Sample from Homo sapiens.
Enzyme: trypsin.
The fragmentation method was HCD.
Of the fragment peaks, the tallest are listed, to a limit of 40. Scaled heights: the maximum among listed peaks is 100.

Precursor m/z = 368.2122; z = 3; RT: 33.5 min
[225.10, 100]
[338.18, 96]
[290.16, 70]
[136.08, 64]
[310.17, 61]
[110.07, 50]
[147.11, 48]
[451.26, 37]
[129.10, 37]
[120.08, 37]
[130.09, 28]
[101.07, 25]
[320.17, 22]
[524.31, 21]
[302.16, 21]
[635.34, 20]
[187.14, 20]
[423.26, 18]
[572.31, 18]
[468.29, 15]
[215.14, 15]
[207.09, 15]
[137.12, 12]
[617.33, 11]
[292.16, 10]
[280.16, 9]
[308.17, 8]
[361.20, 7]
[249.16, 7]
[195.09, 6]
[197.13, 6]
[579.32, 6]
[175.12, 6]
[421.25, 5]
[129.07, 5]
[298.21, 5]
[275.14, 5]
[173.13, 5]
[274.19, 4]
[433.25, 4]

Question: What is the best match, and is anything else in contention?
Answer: HSLLQTLYK
Certainty: 99%

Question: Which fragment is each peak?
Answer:
101.07,immonium Q
110.07,immonium H
129.10,y1-H2O
130.09,y1-NH3
136.08,immonium Y
147.11,y1
187.14,internal-TL-CO
197.13,internal-TL-H2O
207.09,b2-H2O
215.14,internal-TL
225.10,b2
292.16,y2-H2O
310.17,y2
320.17,b3-H2O
338.18,b3
423.26,y3
433.25,b4-H2O
451.26,b4
524.31,y4
579.32,b5
635.34,y5-NH3

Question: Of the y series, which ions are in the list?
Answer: y1, y2, y3 and y4.

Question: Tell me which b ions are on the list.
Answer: b2, b3, b4 and b5.

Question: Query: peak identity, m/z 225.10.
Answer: The ion b2 gives the peak at m/z 225.10; it corresponds to the first 2 residues (HS), charge 1+.